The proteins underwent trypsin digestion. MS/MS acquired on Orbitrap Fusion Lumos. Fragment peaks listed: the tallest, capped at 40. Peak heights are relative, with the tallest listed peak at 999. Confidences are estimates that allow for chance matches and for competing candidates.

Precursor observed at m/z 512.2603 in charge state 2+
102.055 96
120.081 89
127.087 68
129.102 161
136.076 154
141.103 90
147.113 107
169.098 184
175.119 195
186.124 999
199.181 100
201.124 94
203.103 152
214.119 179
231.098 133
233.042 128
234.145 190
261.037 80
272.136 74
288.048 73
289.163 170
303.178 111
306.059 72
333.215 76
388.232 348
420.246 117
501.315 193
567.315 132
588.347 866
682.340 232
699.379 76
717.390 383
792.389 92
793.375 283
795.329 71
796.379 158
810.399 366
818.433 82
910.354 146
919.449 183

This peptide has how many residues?
9 residues in total.

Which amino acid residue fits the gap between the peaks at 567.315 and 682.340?
The spacing comes out at 115.025. That corresponds to aspartate (D), residue mass 115.027.

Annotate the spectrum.
| m/z | ion |
|---|---|
| 120.08 | imm F |
| 129.10 | y1-H2O |
| 147.11 | y1 |
| 186.12 | a2 |
| 214.12 | b2 |
| 234.15 | y2 |
| 333.22 | y3 |
| 420.25 | y4 |
| 567.32 | y5 |
| 682.34 | y6 |
| 792.39 | y7-H2O |
| 793.38 | y7-NH3 |
| 810.40 | y7 |

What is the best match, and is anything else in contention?
NVQDFSVSK
Assignment confidence: 0.99
Other candidates: -